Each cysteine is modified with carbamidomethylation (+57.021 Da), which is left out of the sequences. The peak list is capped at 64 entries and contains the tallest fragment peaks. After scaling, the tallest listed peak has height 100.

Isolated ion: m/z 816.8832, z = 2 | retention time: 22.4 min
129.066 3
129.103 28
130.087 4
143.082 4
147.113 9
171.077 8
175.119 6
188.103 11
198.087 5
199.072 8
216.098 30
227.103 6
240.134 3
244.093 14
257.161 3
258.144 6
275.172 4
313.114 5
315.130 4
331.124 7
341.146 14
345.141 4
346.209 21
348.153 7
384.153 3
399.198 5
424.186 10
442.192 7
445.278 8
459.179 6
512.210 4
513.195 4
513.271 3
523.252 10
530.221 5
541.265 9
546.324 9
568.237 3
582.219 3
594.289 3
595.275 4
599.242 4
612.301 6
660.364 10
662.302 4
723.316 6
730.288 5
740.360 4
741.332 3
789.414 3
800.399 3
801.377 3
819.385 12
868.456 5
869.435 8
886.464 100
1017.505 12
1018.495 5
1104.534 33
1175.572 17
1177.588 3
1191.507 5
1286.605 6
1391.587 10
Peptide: LKAEGLDEDGEEEAK [90%]
Modifications: none
Calculated mass: 1631.7526 Da
Error: -0.5 ppm
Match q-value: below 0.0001
Order taken from the database: L1-K2, A3-E4, G5-D9, G10-A14
Labelled peaks:
- 129.103: y1-H2O+
- 130.087: y1-NH3+
- 147.113: y1+
- 662.302: y6+
- 1191.507: y11+
- 1391.587: y13+
Probable co-eluting peptide: NTDQASMPENTVAQK, charge 2, m/z 817.38; its peaks: b2+ 216.098, y2+ 275.172, b3+ 331.124, y3+ 346.209, y4+ 445.278, b5+ 530.221, y5+ 546.324, y6+ 660.364, y7+ 789.414, y8+ 886.464, y9+ 1017.505, y10+ 1104.534, y11+ 1175.572

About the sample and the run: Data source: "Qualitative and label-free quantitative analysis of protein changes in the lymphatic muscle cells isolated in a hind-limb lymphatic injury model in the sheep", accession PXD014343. Derived from Ovis aries. Recorded for this sample: material: primary lymphatic muscle cells (cultured); medium: DMEM high glucose with 10% fetal bovine serum; pooling: cells pooled from three sheep by leg of origin. Peptides were generated by digestion with trypsin. The mass spectrometer used for acquisition was Q Exactive.